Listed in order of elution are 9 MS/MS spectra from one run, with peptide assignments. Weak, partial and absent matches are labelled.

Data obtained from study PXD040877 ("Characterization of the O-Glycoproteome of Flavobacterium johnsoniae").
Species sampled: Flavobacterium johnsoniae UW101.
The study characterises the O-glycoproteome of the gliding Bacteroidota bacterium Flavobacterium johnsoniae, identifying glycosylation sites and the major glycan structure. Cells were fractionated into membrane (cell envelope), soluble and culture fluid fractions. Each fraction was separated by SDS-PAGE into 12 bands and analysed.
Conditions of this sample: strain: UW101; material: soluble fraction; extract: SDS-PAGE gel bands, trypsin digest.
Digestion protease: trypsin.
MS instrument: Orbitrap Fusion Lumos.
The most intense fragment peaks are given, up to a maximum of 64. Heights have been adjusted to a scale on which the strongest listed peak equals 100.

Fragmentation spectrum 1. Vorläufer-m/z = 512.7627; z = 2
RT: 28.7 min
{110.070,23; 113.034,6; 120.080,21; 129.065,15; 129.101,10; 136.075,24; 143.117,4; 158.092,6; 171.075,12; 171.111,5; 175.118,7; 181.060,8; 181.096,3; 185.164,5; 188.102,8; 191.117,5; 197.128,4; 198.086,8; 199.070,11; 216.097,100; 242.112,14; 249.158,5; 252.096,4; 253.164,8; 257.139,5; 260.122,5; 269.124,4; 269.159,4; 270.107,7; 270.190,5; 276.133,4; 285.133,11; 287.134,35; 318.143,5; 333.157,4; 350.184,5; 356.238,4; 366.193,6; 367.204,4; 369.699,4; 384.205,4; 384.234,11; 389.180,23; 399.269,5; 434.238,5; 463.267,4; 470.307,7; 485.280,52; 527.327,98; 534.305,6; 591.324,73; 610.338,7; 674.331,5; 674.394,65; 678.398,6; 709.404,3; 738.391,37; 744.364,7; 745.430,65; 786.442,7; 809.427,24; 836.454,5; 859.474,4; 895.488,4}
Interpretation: TNAFGAIM[Oxidation]R[Dimethyl], probability 85%
Peak annotations:
{110.070,23 = ?; 113.034,6 = ?; 120.080,21 = immonium F; 129.065,15 = ?; 129.101,10 = ?; 136.075,24 = ?; 143.117,4 = ?; 158.092,6 = ?; 171.075,12 = ?; 171.111,5 = ?; 175.118,7 = ?; 181.060,8 = ?; 181.096,3 = ?; 185.164,5 = ?; 188.102,8 = a2+; 191.117,5 = ?; 197.128,4 = ?; 198.086,8 = b2-H2O+; 199.070,11 = b2-NH3+; 216.097,100 = b2+; 242.112,14 = ?; 249.158,5 = ?; 252.096,4 = ?; 253.164,8 = ?; 257.139,5 = ?; 260.122,5 = ?; 269.124,4 = b3-H2O+; 269.159,4 = ?; 270.107,7 = b3-NH3+; 270.190,5 = ?; 276.133,4 = internal-AFG; 285.133,11 = ?; 287.134,35 = b3+; 318.143,5 = ?; 333.157,4 = y2-NH3+; 350.184,5 = y2+; 356.238,4 = ?; 366.193,6 = ?; 367.204,4 = ?; 369.699,4 = y6++; 384.205,4 = ?; 384.234,11 = ?; 389.180,23 = internal-GAIM[Oxidation]; 399.269,5 = y3-CH4SO+; 434.238,5 = ?; 463.267,4 = y3+; 470.307,7 = y4-CH4SO+; 485.280,52 = ?; 527.327,98 = y5-CH4SO+; 534.305,6 = y4+; 591.324,73 = y5+; 610.338,7 = ?; 674.331,5 = ?; 674.394,65 = y6-CH4SO+; 678.398,6 = ?; 709.404,3 = ?; 738.391,37 = y6+; 744.364,7 = ?; 745.430,65 = y7-CH4SO+; 786.442,7 = ?; 809.427,24 = y7+; 836.454,5 = ?; 859.474,4 = y8-CH4SO+; 895.488,4 = ?}

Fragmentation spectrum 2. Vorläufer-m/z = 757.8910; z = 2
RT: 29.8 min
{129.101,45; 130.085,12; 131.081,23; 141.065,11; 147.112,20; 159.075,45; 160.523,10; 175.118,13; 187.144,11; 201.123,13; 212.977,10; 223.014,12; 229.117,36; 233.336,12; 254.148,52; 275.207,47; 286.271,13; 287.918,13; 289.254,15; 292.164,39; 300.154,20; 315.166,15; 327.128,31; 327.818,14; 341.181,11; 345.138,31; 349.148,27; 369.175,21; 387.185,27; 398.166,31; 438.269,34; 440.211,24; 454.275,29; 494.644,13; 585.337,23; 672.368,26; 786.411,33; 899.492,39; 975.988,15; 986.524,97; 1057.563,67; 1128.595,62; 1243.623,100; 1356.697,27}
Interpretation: GTIDAASINSFYKK, probability 99%
Peak annotations:
{129.101,45 = y1-H2O+; 130.085,12 = y1-NH3+; 131.081,23 = a2+; 141.065,11 = b2-H2O+; 147.112,20 = y1+; 159.075,45 = b2+; 160.523,10 = ?; 175.118,13 = ?; 187.144,11 = ?; 201.123,13 = internal-SI; 212.977,10 = ?; 223.014,12 = ?; 229.117,36 = internal-ID; 233.336,12 = ?; 254.148,52 = b3-H2O+; 275.207,47 = y2+; 286.271,13 = ?; 287.918,13 = ?; 289.254,15 = ?; 292.164,39 = internal-YK; 300.154,20 = internal-IDA; 315.166,15 = internal-SIN; 327.128,31 = ?; 327.818,14 = ?; 341.181,11 = ?; 345.138,31 = internal-DAAS; 349.148,27 = internal-NSF; 369.175,21 = b4-H2O+; 387.185,27 = b4+; 398.166,31 = internal-SFY; 438.269,34 = y3+; 440.211,24 = b5-H2O+; 454.275,29 = ?; 494.644,13 = ?; 585.337,23 = y4+; 672.368,26 = y5+; 786.411,33 = y6+; 899.492,39 = y7+; 975.988,15 = ?; 986.524,97 = y8+; 1057.563,67 = y9+; 1128.595,62 = y10+; 1243.623,100 = y11+; 1356.697,27 = y12+}

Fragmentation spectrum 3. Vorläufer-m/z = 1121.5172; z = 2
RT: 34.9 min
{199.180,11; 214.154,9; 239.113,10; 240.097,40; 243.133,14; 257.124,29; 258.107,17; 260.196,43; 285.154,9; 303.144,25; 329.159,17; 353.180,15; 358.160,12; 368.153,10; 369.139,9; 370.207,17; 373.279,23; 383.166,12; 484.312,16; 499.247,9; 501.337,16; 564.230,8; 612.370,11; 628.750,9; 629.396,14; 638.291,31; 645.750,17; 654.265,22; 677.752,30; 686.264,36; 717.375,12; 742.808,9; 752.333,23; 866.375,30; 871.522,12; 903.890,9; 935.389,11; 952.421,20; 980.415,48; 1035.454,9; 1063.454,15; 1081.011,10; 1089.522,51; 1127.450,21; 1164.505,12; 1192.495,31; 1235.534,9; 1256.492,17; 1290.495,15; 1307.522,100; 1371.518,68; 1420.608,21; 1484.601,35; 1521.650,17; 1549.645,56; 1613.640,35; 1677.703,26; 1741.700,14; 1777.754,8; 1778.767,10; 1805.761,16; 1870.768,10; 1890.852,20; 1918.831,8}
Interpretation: [Delta:H(2)C(2)]-YRYENNNM[Oxidation]EDLEQQLIK, probability 70%
Peak annotations:
{199.180,11 = ?; 214.154,9 = ?; 239.113,10 = ?; 240.097,40 = internal-EQ-H2O; 243.133,14 = internal-LE; 257.124,29 = internal-QQ; 258.107,17 = internal-EQ; 260.196,43 = y2+; 285.154,9 = ?; 303.144,25 = ?; 329.159,17 = b2-NH3+; 353.180,15 = ?; 358.160,12 = internal-EDL; 368.153,10 = ?; 369.139,9 = ?; 370.207,17 = internal-QQL; 373.279,23 = y3+; 383.166,12 = ?; 484.312,16 = y4-NH3+; 499.247,9 = internal-LEQQ; 501.337,16 = y4+; 564.230,8 = b8++; 612.370,11 = y5-NH3+; 628.750,9 = b9++; 629.396,14 = y5+; 638.291,31 = b4+; 645.750,17 = ?; 654.265,22 = ?; 677.752,30 = b10-NH3++; 686.264,36 = b10++; 717.375,12 = ?; 742.808,9 = b11++; 752.333,23 = b5+; 866.375,30 = b6+; 871.522,12 = y7+; 903.890,9 = ?; 935.389,11 = b14++; 952.421,20 = a7+; 980.415,48 = b7+; 1035.454,9 = ?; 1063.454,15 = b8-CH4SO+; 1081.011,10 = ?; 1089.522,51 = precursor-CH4SO++; 1127.450,21 = b8+; 1164.505,12 = ?; 1192.495,31 = b9-CH4SO+; 1235.534,9 = ?; 1256.492,17 = b9+; 1290.495,15 = ?; 1307.522,100 = b10-CH4SO+; 1371.518,68 = b10+; 1420.608,21 = b11-CH4SO+; 1484.601,35 = b11+; 1521.650,17 = ?; 1549.645,56 = b12-CH4SO+; 1613.640,35 = b12+; 1677.703,26 = b13-CH4SO+; 1741.700,14 = b13+; 1777.754,8 = ?; 1778.767,10 = ?; 1805.761,16 = b14-CH4SO+; 1870.768,10 = ?; 1890.852,20 = ?; 1918.831,8 = ?}

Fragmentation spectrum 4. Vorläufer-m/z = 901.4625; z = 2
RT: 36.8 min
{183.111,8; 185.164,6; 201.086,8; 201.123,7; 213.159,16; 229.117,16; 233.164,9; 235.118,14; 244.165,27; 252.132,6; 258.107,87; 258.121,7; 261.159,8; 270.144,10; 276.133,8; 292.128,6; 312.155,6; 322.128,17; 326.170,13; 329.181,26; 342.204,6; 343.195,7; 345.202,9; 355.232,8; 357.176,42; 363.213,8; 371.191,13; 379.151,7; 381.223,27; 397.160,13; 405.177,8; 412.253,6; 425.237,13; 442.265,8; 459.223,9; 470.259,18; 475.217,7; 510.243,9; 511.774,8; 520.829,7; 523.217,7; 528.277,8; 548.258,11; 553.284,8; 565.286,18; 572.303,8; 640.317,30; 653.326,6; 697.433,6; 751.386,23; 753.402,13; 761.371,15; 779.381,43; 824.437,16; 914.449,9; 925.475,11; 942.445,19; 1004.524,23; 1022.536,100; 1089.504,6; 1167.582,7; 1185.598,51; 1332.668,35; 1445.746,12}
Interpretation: GAEVLFYPTAIGW[Oxidation]HPK, probability 75%
Peak annotations:
{183.111,8 = ?; 185.164,6 = internal-VL-CO; 201.086,8 = internal-AE; 201.123,7 = internal-EV-CO; 213.159,16 = internal-VL; 229.117,16 = internal-EV; 233.164,9 = internal-LF-CO; 235.118,14 = internal-HP; 244.165,27 = y2+; 252.132,6 = internal-PTA-H2O; 258.107,87 = b3+; 258.121,7 = ?; 261.159,8 = internal-LF; 270.144,10 = internal-PTA; 276.133,8 = ?; 292.128,6 = ?; 312.155,6 = ?; 322.128,17 = ?; 326.170,13 = ?; 329.181,26 = a4+; 342.204,6 = ?; 343.195,7 = internal-TAIG; 345.202,9 = ?; 355.232,8 = ?; 357.176,42 = b4+; 363.213,8 = y3-H2O+; 371.191,13 = ?; 379.151,7 = ?; 381.223,27 = y3+; 397.160,13 = internal-GW[Oxidation]H; 405.177,8 = ?; 412.253,6 = ?; 425.237,13 = ?; 442.265,8 = a5+; 459.223,9 = ?; 470.259,18 = b5+; 475.217,7 = ?; 510.243,9 = internal-IGW[Oxidation]H; 511.774,8 = y9++; 520.829,7 = ?; 523.217,7 = ?; 528.277,8 = ?; 548.258,11 = ?; 553.284,8 = ?; 565.286,18 = y4-H2O+; 572.303,8 = ?; 640.317,30 = y5+; 653.326,6 = ?; 697.433,6 = ?; 751.386,23 = ?; 753.402,13 = y6+; 761.371,15 = ?; 779.381,43 = ?; 824.437,16 = y7+; 914.449,9 = ?; 925.475,11 = ?; 942.445,19 = ?; 1004.524,23 = y9-H2O+; 1022.536,100 = y9+; 1089.504,6 = ?; 1167.582,7 = y10-H2O+; 1185.598,51 = y10+; 1332.668,35 = y11+; 1445.746,12 = y12+}

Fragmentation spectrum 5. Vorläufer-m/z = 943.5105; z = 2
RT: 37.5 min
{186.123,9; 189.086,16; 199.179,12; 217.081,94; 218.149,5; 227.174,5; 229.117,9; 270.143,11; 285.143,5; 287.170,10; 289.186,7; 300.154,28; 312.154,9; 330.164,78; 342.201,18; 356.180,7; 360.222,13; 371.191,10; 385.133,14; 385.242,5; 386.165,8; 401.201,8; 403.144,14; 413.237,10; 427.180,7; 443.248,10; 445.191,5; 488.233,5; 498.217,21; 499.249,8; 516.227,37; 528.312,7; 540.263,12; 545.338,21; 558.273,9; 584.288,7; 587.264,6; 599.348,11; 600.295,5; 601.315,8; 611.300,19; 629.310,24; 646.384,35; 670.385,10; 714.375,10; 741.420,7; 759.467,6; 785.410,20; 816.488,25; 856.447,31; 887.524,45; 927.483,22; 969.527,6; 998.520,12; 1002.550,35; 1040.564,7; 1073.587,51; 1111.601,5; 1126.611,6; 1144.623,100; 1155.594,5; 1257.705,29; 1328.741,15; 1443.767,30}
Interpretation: SELIDAIAADAGITK[Carbamidomethyl]AAAK, probability 90%
Peak annotations:
{186.123,9 = ?; 189.086,16 = a2+; 199.179,12 = internal-LI-CO; 217.081,94 = b2+; 218.149,5 = y2+; 227.174,5 = internal-LI; 229.117,9 = internal-ID; 270.143,11 = ?; 285.143,5 = ?; 287.170,10 = internal-TK[Carbamidomethyl]; 289.186,7 = y3+; 300.154,28 = internal-IDA; 312.154,9 = b3-H2O+; 330.164,78 = b3+; 342.201,18 = internal-LID; 356.180,7 = ?; 360.222,13 = y4+; 371.191,10 = internal-DAIA; 385.133,14 = ?; 385.242,5 = ?; 386.165,8 = ?; 401.201,8 = ?; 403.144,14 = ?; 413.237,10 = internal-LIDA; 427.180,7 = ?; 443.248,10 = b4+; 445.191,5 = ?; 488.233,5 = ?; 498.217,21 = ?; 499.249,8 = ?; 516.227,37 = ?; 528.312,7 = y5-NH3+; 540.263,12 = b5-H2O+; 545.338,21 = y5+; 558.273,9 = b5+; 584.288,7 = ?; 587.264,6 = ?; 599.348,11 = ?; 600.295,5 = ?; 601.315,8 = a6+; 611.300,19 = b6-H2O+; 629.310,24 = b6+; 646.384,35 = y6+; 670.385,10 = ?; 714.375,10 = ?; 741.420,7 = ?; 759.467,6 = y7+; 785.410,20 = ?; 816.488,25 = y8+; 856.447,31 = ?; 887.524,45 = y9+; 927.483,22 = ?; 969.527,6 = ?; 998.520,12 = ?; 1002.550,35 = y10+; 1040.564,7 = ?; 1073.587,51 = y11+; 1111.601,5 = ?; 1126.611,6 = y12-H2O+; 1144.623,100 = y12+; 1155.594,5 = ?; 1257.705,29 = y13+; 1328.741,15 = y14+; 1443.767,30 = y15+}

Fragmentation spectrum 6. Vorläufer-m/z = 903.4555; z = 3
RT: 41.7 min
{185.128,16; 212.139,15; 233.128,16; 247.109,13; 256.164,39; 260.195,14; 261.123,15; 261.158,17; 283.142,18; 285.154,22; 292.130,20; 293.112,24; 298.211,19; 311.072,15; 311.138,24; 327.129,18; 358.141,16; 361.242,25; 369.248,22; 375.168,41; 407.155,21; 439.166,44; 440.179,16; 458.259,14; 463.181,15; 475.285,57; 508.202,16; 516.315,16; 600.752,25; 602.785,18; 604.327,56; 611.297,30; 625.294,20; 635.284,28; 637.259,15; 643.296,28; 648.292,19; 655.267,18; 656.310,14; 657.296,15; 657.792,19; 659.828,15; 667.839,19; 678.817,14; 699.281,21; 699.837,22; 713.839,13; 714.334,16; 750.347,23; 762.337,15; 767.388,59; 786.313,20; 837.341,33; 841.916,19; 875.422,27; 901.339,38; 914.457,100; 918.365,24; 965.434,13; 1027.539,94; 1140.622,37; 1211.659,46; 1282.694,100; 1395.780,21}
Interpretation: KM[Dioxidation]M[Oxidation]PYSDKGNLIAAILFYENTLK, probability 90%
Peak annotations:
{185.128,16 = internal-IA; 212.139,15 = ?; 233.128,16 = internal-PY-CO; 247.109,13 = ?; 256.164,39 = internal-IAA; 260.195,14 = y2+; 261.123,15 = internal-PY; 261.158,17 = internal-LF; 283.142,18 = internal-FY-CO; 285.154,22 = internal-GNL; 292.130,20 = b2+; 293.112,24 = internal-YE; 298.211,19 = internal-LIA; 311.072,15 = internal-M[Dioxidation]M[Oxidation]; 311.138,24 = internal-FY; 327.129,18 = ?; 358.141,16 = ?; 361.242,25 = y3+; 369.248,22 = internal-LIAA; 375.168,41 = b3-CH4SO+; 407.155,21 = internal-YEN; 439.166,44 = b3+; 440.179,16 = internal-FYE; 458.259,14 = y4-NH3+; 463.181,15 = internal-PYSD; 475.285,57 = y4+; 508.202,16 = internal-YENT; 516.315,16 = ?; 600.752,25 = b10++; 602.785,18 = ?; 604.327,56 = y5+; 611.297,30 = ?; 625.294,20 = ?; 635.284,28 = b5-CH4SO+; 637.259,15 = ?; 643.296,28 = ?; 648.292,19 = b11-H2O++; 655.267,18 = ?; 656.310,14 = ?; 657.296,15 = b11++; 657.792,19 = b11++ iso1; 659.828,15 = ?; 667.839,19 = ?; 678.817,14 = ?; 699.281,21 = b5+; 699.837,22 = ?; 713.839,13 = b12++; 714.334,16 = b12++ iso1; 750.347,23 = ?; 762.337,15 = ?; 767.388,59 = y6+; 786.313,20 = b6+; 837.341,33 = b7-CH4SO+; 841.916,19 = ?; 875.422,27 = ?; 901.339,38 = b7+; 914.457,100 = y7+; 918.365,24 = ?; 965.434,13 = b8-CH4SO+; 1027.539,94 = y8+; 1140.622,37 = y9+; 1211.659,46 = y10+; 1282.694,100 = y11+; 1395.780,21 = y12+}

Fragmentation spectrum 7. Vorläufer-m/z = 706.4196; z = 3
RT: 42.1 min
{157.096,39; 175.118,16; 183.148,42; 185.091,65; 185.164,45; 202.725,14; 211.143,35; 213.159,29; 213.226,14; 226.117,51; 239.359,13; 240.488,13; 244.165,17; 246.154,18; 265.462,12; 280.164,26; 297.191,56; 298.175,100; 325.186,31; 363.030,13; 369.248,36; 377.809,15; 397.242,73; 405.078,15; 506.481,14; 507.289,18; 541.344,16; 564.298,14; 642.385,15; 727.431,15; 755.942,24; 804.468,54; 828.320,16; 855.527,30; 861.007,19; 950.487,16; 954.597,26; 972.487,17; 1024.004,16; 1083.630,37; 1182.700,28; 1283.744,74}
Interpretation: SPIVIPAGVTVEVKD[Dehydrated]GIITVK, probability 50% or SPIVIPAGVTVEVKDGIIT[Dehydrated]VK, probability 35%
Peak annotations for the first candidate:
{157.096,39 = a2+; 175.118,16 = ?; 183.148,42 = internal-PI-CO; 185.091,65 = b2+; 185.164,45 = internal-IV-CO; 202.725,14 = ?; 211.143,35 = internal-PI; 213.159,29 = internal-IV; 213.226,14 = ?; 226.117,51 = internal-KD[Dehydrated]; 239.359,13 = ?; 240.488,13 = ?; 244.165,17 = ?; 246.154,18 = ?; 265.462,12 = ?; 280.164,26 = b3-H2O+; 297.191,56 = ?; 298.175,100 = b3+; 325.186,31 = internal-VKD[Dehydrated]; 363.030,13 = ?; 369.248,36 = a4+; 377.809,15 = ?; 397.242,73 = b4+; 405.078,15 = ?; 506.481,14 = ?; 507.289,18 = ?; 541.344,16 = ?; 564.298,14 = ?; 642.385,15 = y12++; 727.431,15 = y7+; 755.942,24 = y15++; 804.468,54 = y16++; 828.320,16 = ?; 855.527,30 = y8+; 861.007,19 = y17++; 950.487,16 = ?; 954.597,26 = y9+; 972.487,17 = ?; 1024.004,16 = ?; 1083.630,37 = y10+; 1182.700,28 = y11+; 1283.744,74 = y12+}

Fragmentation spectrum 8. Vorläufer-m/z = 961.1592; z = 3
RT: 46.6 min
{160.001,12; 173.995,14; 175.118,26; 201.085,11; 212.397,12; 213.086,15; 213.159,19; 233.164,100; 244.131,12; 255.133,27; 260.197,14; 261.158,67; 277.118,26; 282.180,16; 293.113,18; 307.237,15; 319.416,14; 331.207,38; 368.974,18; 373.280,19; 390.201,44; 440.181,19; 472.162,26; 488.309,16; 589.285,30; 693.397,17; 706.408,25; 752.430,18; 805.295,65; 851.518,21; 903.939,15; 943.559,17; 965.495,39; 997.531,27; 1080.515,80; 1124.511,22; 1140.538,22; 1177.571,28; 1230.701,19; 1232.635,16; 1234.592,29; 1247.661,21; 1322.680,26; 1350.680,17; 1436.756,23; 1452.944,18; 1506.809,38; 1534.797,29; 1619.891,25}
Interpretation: LFEYMVSNRPIIAIGPN[Deamidated]GSDFADIIK, probability 98%
Peak annotations:
{160.001,12 = ?; 173.995,14 = ?; 175.118,26 = ?; 201.085,11 = ?; 212.397,12 = ?; 213.086,15 = internal-PN[Deamidated]; 213.159,19 = ?; 233.164,100 = a2+; 244.131,12 = ?; 255.133,27 = ?; 260.197,14 = y2+; 261.158,67 = b2+; 277.118,26 = internal-FE; 282.180,16 = ?; 293.113,18 = internal-EY; 307.237,15 = ?; 319.416,14 = ?; 331.207,38 = ?; 368.974,18 = ?; 373.280,19 = y3+; 390.201,44 = b3+; 440.181,19 = internal-FEY; 472.162,26 = internal-PN[Deamidated]GSD; 488.309,16 = y4+; 589.285,30 = y11++; 693.397,17 = ?; 706.408,25 = y6+; 752.430,18 = ?; 805.295,65 = ?; 851.518,21 = ?; 903.939,15 = ?; 943.559,17 = ?; 965.495,39 = y9+; 997.531,27 = y19-H2O++; 1080.515,80 = y10+; 1124.511,22 = ?; 1140.538,22 = b9+; 1177.571,28 = y11+; 1230.701,19 = ?; 1232.635,16 = ?; 1234.592,29 = y12+; 1247.661,21 = ?; 1322.680,26 = a11+; 1350.680,17 = b11+; 1436.756,23 = ?; 1452.944,18 = ?; 1506.809,38 = a13+; 1534.797,29 = b13+; 1619.891,25 = ?}

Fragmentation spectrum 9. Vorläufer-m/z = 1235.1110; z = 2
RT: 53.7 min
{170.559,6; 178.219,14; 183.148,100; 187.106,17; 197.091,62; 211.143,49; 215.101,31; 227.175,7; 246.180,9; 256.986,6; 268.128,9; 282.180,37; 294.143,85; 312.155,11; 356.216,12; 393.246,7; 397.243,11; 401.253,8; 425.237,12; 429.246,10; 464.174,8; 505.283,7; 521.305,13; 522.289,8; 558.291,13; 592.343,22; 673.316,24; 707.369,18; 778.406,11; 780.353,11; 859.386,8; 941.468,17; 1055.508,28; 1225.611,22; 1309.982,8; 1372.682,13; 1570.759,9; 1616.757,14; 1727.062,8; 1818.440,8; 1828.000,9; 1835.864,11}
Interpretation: [Delta:H(2)C(2)]-STPIPIAFEDFGINYADAQFVK, probability 90%
Peak annotations:
{170.559,6 = ?; 178.219,14 = ?; 183.148,100 = internal-PI-CO; 187.106,17 = a2+; 197.091,62 = b2-H2O+; 211.143,49 = internal-PI; 215.101,31 = b2+; 227.175,7 = ?; 246.180,9 = y2+; 256.986,6 = ?; 268.128,9 = ?; 282.180,37 = internal-PIA; 294.143,85 = b3-H2O+; 312.155,11 = b3+; 356.216,12 = ?; 393.246,7 = y3+; 397.243,11 = a4+; 401.253,8 = ?; 425.237,12 = b4+; 429.246,10 = internal-PIAF; 464.174,8 = internal-NYAD; 505.283,7 = ?; 521.305,13 = y4+; 522.289,8 = b5+; 558.291,13 = internal-PIAFE; 592.343,22 = y5+; 673.316,24 = internal-PIAFED; 707.369,18 = y6+; 778.406,11 = y7+; 780.353,11 = ?; 859.386,8 = ?; 941.468,17 = y8+; 1055.508,28 = y9+; 1225.611,22 = y11+; 1309.982,8 = ?; 1372.682,13 = y12+; 1570.759,9 = ?; 1616.757,14 = y14+; 1727.062,8 = ?; 1818.440,8 = ?; 1828.000,9 = ?; 1835.864,11 = ?}